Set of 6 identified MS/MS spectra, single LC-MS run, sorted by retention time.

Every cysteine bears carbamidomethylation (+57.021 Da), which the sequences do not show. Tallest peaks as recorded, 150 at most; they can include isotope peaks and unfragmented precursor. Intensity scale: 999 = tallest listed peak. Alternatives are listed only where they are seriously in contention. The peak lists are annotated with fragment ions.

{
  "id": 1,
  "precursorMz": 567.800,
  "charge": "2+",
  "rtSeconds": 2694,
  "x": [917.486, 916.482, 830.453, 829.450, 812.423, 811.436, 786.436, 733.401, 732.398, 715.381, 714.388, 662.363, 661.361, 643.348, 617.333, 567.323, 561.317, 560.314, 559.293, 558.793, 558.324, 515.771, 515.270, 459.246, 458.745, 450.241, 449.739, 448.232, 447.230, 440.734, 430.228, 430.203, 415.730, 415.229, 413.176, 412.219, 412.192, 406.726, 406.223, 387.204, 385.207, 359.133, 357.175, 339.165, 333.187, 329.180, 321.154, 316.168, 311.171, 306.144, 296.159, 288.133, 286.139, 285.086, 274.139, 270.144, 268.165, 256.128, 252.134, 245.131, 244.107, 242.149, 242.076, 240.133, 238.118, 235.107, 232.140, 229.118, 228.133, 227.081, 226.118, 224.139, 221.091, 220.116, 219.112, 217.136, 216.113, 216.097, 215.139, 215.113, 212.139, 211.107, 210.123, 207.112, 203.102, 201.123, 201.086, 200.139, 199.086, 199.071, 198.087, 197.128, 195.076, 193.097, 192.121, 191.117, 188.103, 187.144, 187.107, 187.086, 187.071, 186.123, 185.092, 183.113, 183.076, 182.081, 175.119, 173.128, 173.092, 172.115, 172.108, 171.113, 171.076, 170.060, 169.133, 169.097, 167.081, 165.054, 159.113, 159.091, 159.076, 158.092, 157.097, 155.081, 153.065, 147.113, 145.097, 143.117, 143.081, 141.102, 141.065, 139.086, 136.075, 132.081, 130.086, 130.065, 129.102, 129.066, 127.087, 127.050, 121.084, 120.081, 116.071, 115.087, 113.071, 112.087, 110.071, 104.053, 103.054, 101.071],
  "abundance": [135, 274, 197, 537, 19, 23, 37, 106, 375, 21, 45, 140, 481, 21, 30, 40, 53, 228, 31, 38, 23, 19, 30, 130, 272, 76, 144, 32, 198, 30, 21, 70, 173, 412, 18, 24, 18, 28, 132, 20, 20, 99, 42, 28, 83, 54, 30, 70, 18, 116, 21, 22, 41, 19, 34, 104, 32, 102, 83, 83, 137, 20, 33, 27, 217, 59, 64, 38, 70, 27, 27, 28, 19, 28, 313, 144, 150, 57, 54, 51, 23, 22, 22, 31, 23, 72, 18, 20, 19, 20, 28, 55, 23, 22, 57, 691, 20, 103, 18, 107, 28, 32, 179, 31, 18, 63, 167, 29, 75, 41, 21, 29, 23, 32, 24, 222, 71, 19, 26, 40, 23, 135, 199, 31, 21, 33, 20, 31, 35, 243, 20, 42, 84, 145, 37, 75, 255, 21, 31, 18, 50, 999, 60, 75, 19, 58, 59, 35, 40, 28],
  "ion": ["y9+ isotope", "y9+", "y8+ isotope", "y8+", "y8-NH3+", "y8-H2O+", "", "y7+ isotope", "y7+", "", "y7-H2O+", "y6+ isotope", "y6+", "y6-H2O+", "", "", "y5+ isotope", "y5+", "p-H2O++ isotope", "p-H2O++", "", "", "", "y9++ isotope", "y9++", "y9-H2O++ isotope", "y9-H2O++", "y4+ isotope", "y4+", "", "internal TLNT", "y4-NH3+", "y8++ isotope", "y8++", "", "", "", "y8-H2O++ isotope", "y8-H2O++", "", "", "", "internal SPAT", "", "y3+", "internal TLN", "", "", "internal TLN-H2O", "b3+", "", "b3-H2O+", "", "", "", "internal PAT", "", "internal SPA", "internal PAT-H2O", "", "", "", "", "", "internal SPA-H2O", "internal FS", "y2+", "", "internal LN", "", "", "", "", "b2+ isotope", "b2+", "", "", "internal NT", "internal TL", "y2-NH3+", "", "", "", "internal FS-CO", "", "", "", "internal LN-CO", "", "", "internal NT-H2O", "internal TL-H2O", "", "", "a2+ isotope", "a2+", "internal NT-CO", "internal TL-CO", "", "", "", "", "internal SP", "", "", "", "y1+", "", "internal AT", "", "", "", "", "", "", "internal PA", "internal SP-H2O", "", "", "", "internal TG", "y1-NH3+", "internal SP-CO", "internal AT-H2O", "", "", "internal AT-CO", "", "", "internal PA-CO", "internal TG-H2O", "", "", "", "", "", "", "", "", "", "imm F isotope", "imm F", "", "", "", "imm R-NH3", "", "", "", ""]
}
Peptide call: AFSPATLNTGR (firm, 99%)
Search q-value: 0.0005

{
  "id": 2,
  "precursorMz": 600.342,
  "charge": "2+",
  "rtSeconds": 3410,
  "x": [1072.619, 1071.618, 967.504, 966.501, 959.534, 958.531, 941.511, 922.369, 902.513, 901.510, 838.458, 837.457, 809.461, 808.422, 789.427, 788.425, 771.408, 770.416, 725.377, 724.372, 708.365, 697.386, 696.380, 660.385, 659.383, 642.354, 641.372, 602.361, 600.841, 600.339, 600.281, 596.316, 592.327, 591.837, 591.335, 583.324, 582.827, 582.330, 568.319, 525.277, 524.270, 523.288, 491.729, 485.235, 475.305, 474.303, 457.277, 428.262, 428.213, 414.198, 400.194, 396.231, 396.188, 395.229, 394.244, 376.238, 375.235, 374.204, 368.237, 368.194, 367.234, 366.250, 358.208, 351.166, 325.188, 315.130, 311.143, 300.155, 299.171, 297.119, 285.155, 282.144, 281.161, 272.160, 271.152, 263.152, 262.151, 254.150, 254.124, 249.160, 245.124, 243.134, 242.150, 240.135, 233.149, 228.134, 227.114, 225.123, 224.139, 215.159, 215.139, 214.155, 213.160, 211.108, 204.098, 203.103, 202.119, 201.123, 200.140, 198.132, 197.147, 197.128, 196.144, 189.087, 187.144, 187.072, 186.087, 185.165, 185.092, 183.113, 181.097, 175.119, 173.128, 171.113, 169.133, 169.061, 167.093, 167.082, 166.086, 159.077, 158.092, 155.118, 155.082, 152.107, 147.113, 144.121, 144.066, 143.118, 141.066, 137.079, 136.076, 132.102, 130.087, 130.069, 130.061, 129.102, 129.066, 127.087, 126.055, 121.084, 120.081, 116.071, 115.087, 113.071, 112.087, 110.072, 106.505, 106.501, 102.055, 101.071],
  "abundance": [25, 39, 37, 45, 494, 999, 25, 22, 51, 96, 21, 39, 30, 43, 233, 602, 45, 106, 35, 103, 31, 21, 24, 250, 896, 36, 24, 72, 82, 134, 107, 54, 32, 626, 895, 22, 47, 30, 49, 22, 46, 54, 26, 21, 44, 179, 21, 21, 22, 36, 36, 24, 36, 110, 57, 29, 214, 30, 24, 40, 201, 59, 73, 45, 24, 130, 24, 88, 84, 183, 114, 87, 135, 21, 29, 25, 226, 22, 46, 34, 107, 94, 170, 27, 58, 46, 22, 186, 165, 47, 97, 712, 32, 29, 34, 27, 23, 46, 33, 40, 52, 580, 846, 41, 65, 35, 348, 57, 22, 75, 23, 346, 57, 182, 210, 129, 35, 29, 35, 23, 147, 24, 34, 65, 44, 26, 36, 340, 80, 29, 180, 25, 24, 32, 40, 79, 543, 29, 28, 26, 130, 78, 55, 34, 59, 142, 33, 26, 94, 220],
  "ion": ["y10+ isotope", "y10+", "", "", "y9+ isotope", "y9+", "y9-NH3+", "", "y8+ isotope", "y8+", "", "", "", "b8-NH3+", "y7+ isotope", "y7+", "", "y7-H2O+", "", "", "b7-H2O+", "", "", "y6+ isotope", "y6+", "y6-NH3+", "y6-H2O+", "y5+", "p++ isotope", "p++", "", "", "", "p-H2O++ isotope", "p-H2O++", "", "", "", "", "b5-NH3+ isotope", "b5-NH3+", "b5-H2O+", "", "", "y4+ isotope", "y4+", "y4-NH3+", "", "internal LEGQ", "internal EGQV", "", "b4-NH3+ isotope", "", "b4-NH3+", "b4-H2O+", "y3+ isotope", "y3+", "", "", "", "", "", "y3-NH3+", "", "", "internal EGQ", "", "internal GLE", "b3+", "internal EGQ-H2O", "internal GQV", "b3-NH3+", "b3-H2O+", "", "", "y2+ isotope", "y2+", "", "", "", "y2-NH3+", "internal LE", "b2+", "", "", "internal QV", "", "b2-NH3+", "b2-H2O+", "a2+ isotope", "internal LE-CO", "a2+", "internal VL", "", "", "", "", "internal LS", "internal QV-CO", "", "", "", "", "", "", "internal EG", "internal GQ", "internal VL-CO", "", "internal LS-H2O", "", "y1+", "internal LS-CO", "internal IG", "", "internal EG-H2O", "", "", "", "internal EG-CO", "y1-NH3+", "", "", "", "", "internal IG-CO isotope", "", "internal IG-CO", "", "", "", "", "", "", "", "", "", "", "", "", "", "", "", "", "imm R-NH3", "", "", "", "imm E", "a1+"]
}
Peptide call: QIGLEGQVLSR (firm, 99%)
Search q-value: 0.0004

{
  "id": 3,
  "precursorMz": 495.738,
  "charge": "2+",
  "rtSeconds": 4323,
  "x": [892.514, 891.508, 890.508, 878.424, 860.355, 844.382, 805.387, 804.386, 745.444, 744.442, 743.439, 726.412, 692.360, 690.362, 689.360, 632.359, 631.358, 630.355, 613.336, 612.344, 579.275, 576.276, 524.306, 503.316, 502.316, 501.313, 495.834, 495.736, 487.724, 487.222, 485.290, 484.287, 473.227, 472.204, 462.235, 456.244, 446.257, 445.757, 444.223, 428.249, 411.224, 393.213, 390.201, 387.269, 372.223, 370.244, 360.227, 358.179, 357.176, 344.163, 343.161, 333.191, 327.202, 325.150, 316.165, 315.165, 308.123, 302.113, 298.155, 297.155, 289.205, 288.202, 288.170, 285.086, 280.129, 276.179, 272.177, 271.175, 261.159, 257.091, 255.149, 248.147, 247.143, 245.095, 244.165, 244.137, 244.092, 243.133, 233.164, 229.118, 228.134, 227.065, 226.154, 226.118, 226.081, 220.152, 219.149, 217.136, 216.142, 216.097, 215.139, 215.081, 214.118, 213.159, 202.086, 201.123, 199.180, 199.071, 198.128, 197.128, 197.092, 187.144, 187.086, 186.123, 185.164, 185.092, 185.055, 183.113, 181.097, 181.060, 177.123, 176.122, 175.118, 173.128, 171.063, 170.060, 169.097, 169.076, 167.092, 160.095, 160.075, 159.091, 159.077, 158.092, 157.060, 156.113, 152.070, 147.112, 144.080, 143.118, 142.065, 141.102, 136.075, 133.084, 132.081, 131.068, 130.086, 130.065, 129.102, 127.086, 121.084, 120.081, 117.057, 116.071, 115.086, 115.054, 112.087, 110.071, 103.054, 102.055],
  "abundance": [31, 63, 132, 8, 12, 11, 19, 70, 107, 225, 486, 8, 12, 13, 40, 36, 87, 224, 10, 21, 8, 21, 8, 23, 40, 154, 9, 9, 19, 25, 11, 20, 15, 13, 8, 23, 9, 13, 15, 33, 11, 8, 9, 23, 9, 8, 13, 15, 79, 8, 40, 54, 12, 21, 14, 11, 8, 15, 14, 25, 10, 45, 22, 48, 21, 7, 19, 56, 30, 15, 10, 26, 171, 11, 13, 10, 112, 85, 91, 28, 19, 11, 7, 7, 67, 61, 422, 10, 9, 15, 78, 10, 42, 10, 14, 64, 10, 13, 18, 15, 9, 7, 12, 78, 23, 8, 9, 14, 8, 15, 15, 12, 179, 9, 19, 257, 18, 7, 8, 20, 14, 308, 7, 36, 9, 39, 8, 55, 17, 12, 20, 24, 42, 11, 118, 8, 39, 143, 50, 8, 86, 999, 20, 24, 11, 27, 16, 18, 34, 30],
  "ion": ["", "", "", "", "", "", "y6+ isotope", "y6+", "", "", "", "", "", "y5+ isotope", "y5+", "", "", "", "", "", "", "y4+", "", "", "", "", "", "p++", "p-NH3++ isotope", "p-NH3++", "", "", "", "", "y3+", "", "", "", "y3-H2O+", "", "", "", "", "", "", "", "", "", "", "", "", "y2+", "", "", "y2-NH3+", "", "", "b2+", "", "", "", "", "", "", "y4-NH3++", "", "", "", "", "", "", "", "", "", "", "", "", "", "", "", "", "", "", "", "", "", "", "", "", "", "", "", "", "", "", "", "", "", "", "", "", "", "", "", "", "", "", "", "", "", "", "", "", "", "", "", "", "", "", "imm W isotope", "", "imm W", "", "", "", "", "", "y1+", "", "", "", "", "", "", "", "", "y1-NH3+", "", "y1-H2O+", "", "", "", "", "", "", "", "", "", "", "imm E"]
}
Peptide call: WDLNEWK (good, 90%)
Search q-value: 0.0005
Further peaks fit a co-eluting peptide: VFLENVIR (2+), giving 175.118 = y1+ | 247.143 = b2+ | 288.202 = y2+ | 360.227 = b3+ | 387.269 = y3+ | 501.313 = y4+ | 630.355 = y5+ | 743.439 = y6+ | 890.508 = y7+

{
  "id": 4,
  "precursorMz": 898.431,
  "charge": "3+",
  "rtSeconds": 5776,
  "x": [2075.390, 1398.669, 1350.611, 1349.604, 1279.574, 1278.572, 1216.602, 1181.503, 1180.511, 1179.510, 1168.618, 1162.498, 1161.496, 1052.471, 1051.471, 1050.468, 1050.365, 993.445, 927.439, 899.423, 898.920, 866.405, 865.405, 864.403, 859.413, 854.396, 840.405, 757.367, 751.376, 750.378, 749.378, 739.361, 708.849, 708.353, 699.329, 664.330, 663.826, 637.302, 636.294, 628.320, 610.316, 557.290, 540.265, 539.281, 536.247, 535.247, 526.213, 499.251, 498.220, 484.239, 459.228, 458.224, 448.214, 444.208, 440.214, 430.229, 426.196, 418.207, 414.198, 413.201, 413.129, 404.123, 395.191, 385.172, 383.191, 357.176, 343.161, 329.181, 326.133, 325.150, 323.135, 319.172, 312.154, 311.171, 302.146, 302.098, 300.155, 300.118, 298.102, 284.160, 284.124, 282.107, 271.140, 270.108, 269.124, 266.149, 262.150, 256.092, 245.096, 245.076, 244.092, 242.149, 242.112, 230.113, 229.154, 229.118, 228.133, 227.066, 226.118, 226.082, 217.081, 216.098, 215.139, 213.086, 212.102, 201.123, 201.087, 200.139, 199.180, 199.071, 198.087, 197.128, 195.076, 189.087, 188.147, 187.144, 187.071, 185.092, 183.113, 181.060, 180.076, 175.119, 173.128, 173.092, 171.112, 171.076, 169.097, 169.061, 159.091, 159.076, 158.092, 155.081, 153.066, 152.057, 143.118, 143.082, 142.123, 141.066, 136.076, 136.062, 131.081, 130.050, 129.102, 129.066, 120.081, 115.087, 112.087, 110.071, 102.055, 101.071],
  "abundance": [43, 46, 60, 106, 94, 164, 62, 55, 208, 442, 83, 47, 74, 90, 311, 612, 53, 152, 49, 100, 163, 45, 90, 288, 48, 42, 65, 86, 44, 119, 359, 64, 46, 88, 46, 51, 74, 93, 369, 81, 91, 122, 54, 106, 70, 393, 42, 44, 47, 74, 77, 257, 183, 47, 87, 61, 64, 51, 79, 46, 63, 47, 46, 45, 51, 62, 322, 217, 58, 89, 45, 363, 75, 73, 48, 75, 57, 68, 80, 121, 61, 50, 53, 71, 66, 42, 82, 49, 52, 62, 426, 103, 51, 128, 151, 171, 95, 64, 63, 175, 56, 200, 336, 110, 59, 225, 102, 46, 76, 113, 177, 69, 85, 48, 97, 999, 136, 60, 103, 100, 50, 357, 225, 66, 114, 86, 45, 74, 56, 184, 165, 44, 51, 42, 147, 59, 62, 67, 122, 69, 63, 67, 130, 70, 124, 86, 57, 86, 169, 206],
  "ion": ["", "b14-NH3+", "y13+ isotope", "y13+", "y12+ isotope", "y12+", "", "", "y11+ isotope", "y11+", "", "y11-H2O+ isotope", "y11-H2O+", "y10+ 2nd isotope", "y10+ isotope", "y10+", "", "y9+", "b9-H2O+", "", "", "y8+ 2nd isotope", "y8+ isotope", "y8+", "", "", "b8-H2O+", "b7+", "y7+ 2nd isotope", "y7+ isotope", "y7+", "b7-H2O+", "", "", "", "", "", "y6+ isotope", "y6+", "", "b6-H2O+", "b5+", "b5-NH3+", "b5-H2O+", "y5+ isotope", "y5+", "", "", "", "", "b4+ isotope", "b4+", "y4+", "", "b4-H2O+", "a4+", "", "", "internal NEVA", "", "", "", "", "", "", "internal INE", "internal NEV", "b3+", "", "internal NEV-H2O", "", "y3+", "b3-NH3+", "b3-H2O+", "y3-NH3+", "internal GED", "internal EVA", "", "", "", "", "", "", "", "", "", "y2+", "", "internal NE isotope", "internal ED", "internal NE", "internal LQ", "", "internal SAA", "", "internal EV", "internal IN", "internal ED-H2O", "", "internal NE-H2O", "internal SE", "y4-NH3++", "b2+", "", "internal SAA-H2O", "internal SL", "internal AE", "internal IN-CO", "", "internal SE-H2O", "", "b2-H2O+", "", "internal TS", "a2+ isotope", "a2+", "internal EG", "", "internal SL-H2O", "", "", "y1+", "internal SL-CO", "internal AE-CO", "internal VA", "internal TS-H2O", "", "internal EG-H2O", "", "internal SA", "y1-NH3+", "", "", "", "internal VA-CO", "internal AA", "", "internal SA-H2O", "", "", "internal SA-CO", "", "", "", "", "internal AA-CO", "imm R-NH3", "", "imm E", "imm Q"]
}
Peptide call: TINEVAETSLQSAAVEGEDLTSEGSR (firm, 99%)
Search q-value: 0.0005

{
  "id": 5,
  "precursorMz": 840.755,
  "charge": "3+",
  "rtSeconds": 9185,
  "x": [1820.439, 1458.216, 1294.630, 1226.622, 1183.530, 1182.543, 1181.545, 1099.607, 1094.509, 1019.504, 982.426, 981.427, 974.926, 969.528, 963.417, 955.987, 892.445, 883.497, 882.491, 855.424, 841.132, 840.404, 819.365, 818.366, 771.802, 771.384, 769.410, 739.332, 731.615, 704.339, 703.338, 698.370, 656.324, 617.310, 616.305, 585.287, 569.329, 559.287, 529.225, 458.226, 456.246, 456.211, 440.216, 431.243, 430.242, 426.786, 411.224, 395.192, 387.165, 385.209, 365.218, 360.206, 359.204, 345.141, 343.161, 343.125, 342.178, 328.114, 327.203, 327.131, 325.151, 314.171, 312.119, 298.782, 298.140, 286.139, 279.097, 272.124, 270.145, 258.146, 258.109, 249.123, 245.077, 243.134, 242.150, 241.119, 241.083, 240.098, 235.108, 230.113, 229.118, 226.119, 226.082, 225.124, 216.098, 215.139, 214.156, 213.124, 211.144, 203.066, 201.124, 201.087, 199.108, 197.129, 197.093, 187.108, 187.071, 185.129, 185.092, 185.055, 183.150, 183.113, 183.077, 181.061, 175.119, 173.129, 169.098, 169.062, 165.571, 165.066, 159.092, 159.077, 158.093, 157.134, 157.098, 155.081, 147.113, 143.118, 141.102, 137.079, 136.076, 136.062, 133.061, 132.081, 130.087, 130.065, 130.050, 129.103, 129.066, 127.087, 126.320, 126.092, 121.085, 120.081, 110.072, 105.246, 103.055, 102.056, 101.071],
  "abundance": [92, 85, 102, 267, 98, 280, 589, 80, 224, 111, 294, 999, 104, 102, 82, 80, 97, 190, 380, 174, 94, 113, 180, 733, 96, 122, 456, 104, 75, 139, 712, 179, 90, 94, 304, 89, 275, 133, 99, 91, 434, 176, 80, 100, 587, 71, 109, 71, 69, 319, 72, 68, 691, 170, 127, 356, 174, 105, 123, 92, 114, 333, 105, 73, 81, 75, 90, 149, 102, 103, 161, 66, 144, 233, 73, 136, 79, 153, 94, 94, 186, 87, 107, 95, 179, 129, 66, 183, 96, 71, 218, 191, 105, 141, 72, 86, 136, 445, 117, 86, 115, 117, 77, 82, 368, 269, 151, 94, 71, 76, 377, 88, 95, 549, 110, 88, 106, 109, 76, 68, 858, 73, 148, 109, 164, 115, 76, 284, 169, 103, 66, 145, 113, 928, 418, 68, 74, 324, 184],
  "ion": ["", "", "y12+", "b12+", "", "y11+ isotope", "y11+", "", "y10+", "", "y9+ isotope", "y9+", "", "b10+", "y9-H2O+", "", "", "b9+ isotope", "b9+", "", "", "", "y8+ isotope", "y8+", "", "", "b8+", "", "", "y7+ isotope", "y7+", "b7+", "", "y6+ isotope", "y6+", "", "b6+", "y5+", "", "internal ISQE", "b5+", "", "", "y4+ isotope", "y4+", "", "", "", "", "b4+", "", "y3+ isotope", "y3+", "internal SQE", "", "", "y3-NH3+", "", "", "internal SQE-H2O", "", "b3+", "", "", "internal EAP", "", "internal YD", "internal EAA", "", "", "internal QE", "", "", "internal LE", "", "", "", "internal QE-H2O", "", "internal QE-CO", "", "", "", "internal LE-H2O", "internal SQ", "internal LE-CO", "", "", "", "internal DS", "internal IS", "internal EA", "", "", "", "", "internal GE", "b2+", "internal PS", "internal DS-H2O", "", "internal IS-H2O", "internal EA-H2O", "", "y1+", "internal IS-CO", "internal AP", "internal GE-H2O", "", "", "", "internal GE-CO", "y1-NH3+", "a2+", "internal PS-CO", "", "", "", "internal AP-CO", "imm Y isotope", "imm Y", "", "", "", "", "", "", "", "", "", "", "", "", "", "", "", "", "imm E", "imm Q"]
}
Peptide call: ALEAAIEAISQEISLYDSGEAPSR (firm, 99%)
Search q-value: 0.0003

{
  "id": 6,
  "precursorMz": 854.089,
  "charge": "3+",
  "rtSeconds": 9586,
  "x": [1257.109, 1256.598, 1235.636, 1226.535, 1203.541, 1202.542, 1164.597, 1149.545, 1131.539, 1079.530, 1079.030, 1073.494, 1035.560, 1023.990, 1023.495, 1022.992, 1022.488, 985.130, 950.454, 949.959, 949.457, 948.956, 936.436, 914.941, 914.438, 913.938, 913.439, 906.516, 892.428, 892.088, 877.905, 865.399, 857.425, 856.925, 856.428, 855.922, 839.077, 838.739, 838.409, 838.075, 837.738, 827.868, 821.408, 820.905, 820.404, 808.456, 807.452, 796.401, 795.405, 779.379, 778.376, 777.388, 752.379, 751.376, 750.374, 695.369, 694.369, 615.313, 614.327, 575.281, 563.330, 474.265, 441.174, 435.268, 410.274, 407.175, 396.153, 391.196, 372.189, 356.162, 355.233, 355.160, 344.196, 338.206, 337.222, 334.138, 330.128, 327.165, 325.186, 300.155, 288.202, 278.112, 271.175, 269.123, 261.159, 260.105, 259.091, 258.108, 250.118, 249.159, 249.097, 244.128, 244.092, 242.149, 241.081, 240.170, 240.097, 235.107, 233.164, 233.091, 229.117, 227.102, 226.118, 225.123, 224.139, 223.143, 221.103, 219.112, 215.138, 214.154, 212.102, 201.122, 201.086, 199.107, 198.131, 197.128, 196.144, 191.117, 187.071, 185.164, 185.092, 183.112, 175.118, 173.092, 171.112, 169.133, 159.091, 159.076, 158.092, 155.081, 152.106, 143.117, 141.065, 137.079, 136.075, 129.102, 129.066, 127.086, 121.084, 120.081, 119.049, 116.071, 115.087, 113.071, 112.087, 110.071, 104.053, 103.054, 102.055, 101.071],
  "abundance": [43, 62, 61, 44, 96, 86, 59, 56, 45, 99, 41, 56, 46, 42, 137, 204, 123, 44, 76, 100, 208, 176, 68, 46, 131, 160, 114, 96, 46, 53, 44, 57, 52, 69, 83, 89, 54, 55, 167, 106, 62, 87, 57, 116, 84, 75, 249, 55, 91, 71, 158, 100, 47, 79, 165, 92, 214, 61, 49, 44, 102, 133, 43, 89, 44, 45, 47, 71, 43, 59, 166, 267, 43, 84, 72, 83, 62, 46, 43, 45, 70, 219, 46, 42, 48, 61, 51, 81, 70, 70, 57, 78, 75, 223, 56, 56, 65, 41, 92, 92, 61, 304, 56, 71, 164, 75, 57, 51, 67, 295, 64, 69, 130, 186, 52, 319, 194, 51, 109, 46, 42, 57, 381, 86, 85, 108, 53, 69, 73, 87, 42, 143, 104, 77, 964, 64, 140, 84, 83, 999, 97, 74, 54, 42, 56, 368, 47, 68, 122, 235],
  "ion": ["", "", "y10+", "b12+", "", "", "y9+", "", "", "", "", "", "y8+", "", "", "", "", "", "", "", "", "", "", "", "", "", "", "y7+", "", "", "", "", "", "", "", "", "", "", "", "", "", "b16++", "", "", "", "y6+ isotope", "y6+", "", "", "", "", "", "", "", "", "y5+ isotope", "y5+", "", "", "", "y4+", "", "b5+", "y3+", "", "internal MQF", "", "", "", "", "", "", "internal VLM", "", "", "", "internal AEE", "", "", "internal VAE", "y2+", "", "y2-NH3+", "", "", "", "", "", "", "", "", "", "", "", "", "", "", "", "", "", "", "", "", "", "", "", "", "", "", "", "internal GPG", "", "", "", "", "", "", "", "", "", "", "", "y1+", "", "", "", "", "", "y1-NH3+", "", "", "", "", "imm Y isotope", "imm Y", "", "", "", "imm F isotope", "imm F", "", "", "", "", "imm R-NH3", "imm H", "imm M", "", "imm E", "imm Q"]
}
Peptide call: NDGPGPHVSTTYVAEEVLMQFIR (good, 90%)
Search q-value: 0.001

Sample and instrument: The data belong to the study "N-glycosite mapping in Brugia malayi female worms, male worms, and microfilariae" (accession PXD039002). The sample was obtained from Brugia malayi. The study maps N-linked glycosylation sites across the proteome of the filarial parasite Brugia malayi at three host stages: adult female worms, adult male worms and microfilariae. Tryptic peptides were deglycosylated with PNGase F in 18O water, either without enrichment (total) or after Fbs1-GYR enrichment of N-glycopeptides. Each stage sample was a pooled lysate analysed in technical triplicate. Experimental condition: material: microfilariae; time: microfilariae; treatment: PNGase F deglycosylation in 18O water; extract: total tryptic peptides (no enrichment). The protease used was trypsin. These are HCD spectra acquired on Q Exactive.